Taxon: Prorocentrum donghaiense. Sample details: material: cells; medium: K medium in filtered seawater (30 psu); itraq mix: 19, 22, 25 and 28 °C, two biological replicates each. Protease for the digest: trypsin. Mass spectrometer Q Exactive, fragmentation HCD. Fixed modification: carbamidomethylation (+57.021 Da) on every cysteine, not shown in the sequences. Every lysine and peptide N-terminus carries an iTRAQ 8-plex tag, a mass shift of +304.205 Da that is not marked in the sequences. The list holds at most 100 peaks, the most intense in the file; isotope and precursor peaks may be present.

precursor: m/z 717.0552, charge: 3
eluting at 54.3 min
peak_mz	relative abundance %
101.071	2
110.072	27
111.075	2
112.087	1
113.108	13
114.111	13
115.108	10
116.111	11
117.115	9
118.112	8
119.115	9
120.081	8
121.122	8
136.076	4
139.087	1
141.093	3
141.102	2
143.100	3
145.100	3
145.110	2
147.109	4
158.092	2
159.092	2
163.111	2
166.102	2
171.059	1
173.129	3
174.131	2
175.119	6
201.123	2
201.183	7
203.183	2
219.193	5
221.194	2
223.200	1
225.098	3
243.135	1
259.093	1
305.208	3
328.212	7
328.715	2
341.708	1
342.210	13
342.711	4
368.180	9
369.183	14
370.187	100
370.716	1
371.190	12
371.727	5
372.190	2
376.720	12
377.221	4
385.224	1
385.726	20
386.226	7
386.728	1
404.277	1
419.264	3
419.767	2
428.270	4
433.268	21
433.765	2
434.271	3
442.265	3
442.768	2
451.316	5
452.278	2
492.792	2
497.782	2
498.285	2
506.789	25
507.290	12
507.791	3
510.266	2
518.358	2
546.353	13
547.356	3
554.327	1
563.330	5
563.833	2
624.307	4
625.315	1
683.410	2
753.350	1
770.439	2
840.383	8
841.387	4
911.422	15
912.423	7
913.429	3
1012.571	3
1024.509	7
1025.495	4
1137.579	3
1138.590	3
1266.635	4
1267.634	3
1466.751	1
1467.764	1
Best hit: QIHSIELIASENFTSR - very strong
Intensity explained: 60%
Bonds covered: 13 of 15
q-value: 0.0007
Precursor neutral mass: 2148.144 Da
Order not fixed by the main ion series: F13-S15
Fragment ions: [(101.071, "immonium Q"), (110.072, "immonium H"), (111.075, "immonium H iso1"), (112.087, "immonium R-NH3"), (113.108, "reporter ion"), (114.111, "reporter ion"), (115.108, "reporter ion"), (116.111, "reporter ion"), (117.115, "reporter ion"), (118.112, "reporter ion"), (119.115, "reporter ion"), (121.122, "reporter ion"), (158.092, "y1-NH3"), (173.129, "internal-SI-CO"), (175.119, "y1"), (201.123, "internal-SI"), (225.098, "internal-HS"), (243.135, "internal-IE"), (342.210, "b3^2+"), (342.711, "b3^2+ iso1"), (376.720, "b4-H2O^2+"), (377.221, "b4-H2O^2+ iso1"), (385.726, "b4^2+"), (386.226, "b4^2+ iso1"), (386.728, "b4^2+ iso2"), (433.268, "b1"), (434.271, "b1 iso1"), (442.265, "b5^2+"), (442.768, "b5^2+ iso1"), (497.782, "b6-H2O^2+"), (498.285, "b6-H2O^2+ iso1"), (506.789, "b6^2+"), (507.290, "b6^2+ iso1"), (507.791, "b6^2+ iso2"), (510.266, "y4"), (518.358, "a2"), (546.353, "b2"), (547.356, "b2 iso1"), (554.327, "b7-H2O^2+"), (563.330, "b7^2+"), (563.833, "b7^2+ iso1"), (624.307, "y5"), (625.315, "y5 iso1"), (683.410, "b3"), (753.350, "y6"), (770.439, "b4"), (840.383, "y7"), (841.387, "y7 iso1"), (911.422, "y8"), (912.423, "y8 iso1"), (913.429, "y8 iso2"), (1012.571, "b6"), (1024.509, "y9"), (1137.579, "y10"), (1138.590, "y10 iso1"), (1266.635, "y11"), (1267.634, "y11 iso1"), (1466.751, "y13"), (1467.764, "y13 iso1")]